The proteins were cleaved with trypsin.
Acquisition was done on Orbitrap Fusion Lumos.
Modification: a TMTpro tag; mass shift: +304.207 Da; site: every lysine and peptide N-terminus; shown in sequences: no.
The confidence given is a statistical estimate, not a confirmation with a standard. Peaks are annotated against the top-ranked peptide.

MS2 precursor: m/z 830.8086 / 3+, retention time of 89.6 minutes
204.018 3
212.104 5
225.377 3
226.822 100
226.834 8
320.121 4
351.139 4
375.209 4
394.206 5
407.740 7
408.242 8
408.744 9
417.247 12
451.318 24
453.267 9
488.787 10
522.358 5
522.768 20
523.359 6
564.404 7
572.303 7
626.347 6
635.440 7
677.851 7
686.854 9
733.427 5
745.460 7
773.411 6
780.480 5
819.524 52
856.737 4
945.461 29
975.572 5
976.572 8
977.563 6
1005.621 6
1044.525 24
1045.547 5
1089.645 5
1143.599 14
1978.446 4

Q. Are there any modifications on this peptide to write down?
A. The answer is no.

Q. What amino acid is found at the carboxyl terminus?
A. K (lysine).

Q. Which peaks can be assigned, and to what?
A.
y1 451.318
y2 564.404
y3 635.440
y5 819.524
y7 1005.621
b3 626.347
b4 773.411
b6 945.461
b7 1044.525
b8 1143.599
internal FGD 320.121

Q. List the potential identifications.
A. FSSFGDVVQTLSVPSAIK
Posterior probability: 0.99

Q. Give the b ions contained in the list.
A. b3, b4, b6, b7 and b8.

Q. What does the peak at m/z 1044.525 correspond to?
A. That peak, m/z 1044.525, is b7: the first 7 residues (FSSFGDV), charge 1+.